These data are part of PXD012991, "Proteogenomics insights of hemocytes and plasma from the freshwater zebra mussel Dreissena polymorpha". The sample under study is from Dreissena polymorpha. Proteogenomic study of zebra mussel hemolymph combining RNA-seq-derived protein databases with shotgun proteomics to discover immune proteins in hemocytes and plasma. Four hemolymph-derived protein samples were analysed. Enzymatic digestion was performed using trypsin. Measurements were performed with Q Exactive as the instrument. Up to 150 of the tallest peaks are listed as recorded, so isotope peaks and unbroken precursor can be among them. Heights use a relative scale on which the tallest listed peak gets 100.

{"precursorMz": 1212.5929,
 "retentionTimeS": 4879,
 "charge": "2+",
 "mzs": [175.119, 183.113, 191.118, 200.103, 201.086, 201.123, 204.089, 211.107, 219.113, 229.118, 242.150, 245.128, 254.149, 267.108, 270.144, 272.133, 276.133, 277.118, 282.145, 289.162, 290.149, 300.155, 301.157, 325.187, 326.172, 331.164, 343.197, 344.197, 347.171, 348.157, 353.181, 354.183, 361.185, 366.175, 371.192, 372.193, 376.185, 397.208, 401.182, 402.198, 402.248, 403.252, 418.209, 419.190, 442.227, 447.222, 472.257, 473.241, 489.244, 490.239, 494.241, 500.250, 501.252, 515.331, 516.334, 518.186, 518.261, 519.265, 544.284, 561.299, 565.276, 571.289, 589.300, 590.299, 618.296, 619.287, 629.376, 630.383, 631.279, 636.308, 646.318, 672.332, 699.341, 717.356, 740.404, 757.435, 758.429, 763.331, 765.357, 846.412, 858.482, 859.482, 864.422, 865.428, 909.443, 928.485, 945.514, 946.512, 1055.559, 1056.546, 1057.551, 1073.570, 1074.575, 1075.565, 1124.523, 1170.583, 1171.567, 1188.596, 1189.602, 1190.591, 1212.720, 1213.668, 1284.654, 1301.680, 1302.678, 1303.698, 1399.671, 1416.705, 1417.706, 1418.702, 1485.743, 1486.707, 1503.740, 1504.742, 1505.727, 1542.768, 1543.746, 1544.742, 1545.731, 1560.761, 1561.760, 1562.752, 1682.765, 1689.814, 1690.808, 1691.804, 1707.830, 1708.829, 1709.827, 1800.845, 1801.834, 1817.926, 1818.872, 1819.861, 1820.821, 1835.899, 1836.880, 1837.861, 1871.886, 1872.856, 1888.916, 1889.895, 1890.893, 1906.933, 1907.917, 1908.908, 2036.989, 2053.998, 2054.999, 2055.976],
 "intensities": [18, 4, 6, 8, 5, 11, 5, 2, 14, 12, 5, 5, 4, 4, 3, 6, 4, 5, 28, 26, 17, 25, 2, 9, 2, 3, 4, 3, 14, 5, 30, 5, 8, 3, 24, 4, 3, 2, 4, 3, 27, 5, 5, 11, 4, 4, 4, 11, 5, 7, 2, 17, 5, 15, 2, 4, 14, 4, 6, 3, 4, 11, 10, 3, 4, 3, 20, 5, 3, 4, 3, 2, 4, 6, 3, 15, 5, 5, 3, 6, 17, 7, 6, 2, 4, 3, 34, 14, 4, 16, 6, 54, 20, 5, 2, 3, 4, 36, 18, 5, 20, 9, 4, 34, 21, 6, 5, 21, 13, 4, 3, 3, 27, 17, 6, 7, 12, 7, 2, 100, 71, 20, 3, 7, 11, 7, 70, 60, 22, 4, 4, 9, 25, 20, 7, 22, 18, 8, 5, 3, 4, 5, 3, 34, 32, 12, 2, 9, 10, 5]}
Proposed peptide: EVAAFAQFGSDLDQSTQNLLNR - secure
Formula: C104H162N30O37
Precursor error: -0.2 ppm
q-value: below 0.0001
Protein match: ATP synthase alpha subunit C-terminal domain-containing protein (DPMN_112919, A0A9D4QQG4)
Species: Dreissena polymorpha
Observed mass: 2423.171 Da
Order not fixed by the main ion series: E1-V2
Fragment assignments:
1560.761 y14
1561.760 y14 13C
1707.830 y15
1708.829 y15 13C
1073.570 y9
1188.596 y10
1906.933 y17
1301.680 y11
945.514 y8
353.181 b4-H2O
282.145 b3-H2O
1503.740 y13
402.248 y3
289.162 y2
300.155 b3
1818.872 y16-NH3
371.192 b4
1835.899 y16
1709.827 y15 13C2
1416.705 y12
1302.678 y11 13C
629.376 y5
1074.575 y9 13C
1562.752 y14 13C2
1819.861 y16-NH3 13C
175.119 y1
1189.602 y10 13C
290.149 int(AAF)
1504.742 y13 13C
500.250 b5-H2O
858.482 y7
1056.546 y9-NH3
757.435 y6
515.331 y4
946.512 y8 13C
518.261 b5
219.113 int(AF)
347.171 int(FAQ)
1417.706 y12 13C
229.118 b2
1543.746 y14-NH3
1690.808 y15-NH3
571.289 b6-H2O
201.123 a2
589.300 b6
2054.999 y18 13C
2053.998 y18
361.185 int(AAFA)
200.103 int(AQ)
1544.742 y14-NH3 13C
1691.804 y15-NH3 13C
1689.814 y15-H2O
859.482 y7 13C
191.118 int(AF-CO)
717.356 b7
272.133 y2-NH3
846.412 b8-H2O
864.422 b8
1057.551 y9-NH3 13C
1889.895 y17-NH3
630.383 y5 13C
403.252 y3 13C
242.150 int(VAA)
418.209 int(AFAQ)
354.183 b4-H2O 13C
1399.671 y12-NH3
501.252 b5-H2O 13C
909.443 y16-H2O 2+
1171.567 y10-NH3
1284.654 y11-NH3
1055.559 y9-H2O
699.341 b7-H2O
372.193 b4 13C
1418.702 y12 13C2
519.265 b5 13C
343.197 a4
276.133 int(QF)
1888.916 y17-H2O
561.299 a6
1486.707 y13-NH3
590.299 b6 13C
1890.893 y17-NH3 13C
740.404 y6-NH3
928.485 y8-NH3
1485.743 y13-H2O
1170.583 y10-H2O
301.157 b3 13C
211.107 b2-H2O
2036.989 y18-NH3
865.428 b8 13C
516.334 y4 13C
494.241 int(FAQF)